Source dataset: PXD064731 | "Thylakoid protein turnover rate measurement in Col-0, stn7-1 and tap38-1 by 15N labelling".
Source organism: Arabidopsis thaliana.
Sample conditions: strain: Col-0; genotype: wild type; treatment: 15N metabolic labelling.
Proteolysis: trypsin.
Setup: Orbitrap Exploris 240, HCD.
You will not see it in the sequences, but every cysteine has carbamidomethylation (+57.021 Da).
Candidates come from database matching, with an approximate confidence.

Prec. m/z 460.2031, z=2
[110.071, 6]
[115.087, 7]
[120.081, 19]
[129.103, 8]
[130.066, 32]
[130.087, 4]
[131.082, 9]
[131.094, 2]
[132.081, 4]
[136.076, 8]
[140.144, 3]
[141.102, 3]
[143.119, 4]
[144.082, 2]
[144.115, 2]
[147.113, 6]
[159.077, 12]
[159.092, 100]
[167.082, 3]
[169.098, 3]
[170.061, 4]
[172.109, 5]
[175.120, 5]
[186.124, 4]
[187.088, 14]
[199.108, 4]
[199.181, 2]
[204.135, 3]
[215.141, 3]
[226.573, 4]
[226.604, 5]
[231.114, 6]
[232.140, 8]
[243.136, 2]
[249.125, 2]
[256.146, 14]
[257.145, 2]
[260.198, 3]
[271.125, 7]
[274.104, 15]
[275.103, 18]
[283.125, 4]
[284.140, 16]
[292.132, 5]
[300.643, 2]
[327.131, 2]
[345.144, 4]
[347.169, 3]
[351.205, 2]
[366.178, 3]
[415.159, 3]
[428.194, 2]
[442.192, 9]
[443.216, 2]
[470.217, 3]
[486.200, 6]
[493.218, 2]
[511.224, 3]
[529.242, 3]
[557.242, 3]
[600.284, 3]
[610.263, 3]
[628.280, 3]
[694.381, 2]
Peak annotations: 292.132 [y2] | 159.077 [b2] | 274.104 [b3] | 345.144 [b4] | 442.192 [b5] | 628.280 [b6] | 557.242 [y4-H2O] | 327.131 [b4-H2O] | 610.263 [b6-H2O] | 131.082 [a2] | 600.284 [a6] | 159.092 [imm(W)]
Leading candidate: TGDAPWWS - 99%
Mods: none
Mass error: +4.9 ppm
Share of listed intensity explained: 37%
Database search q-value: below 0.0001